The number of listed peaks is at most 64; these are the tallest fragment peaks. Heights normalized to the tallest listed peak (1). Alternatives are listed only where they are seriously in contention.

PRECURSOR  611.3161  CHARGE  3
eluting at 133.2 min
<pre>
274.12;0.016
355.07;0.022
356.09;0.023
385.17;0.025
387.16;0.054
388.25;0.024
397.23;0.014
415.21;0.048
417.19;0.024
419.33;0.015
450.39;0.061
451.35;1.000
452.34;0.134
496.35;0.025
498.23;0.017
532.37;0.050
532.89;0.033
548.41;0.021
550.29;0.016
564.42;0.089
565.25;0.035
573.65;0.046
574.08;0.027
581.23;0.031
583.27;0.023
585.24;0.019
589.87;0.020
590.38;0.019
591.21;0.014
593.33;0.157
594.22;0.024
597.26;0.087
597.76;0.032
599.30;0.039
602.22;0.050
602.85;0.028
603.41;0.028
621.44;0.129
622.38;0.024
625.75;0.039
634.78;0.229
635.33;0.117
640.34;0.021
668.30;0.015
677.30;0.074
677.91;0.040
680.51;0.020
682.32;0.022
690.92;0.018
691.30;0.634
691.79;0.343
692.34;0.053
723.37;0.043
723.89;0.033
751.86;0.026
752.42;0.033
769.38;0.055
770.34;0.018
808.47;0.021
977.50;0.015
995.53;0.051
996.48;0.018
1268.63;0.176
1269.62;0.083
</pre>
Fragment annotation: 451.35 [y(1)], 564.42 [y(2)], 621.44 [y(3)], 532.37 [y(7)++], 723.37 [y(10)++], 751.86 [y(11)++], 387.16 [b(4)], 640.34 [b(6)], 769.38 [b(7)], 385.17 [b(7)++], 995.53 [b(9)], 1268.63 [b(12)], 634.78 [b(12)++], 691.30 [b(13)++], 625.75 [b(12)-H2O++], 682.32 [b(13)-H2O++], 597.26 [b(11)-H2O++ or y(8)++], 452.34 [y(1) isotope], 565.25 [y(2) isotope], 770.34 [b(7) isotope], 996.48 [b(9) isotope], 1269.62 [b(12) isotope]
Best match: [Acetyl]-ASEGPREPESEGIK[TMTpro]
Probability: 99%
Runners-up: none found
Calculated mass: 1830.9284 Da
Share of listed intensity explained: 64%
Bonds covered: 8 of 13
Protein: Selenocysteine insertion sequence-binding protein 2 (SECISBP2, Q96T21)
Location: 2-15
Taxon: Homo sapiens
Residues the ladder does not order: A1-E3, P5-R6, P8-E9, S10-E11

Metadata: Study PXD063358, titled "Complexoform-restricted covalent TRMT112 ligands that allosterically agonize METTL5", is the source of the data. In terms of species, the sample is from Homo sapiens. Sample details: strain: Ramos; material: cells; extract: streptavidin enrichment of probe-labelled proteins (protein-directed ABPP); method: TMT multiplex, MS3, Orbitrap; multiplexed conditions: DMSO or competitors FWG-1A, FWG-1B, FWG-2A, FWG-2B (50 µM, 3 h) followed by alkyne probes FWG-3A, FWG-3B, FWG-4A, FWG-4B (10 µM, 1 h); fraction: 02. Proteolytic enzyme: trypsin. Precursor fragmentation: CID. Fragments were measured at unit resolution, so match them within 0.5 m/z.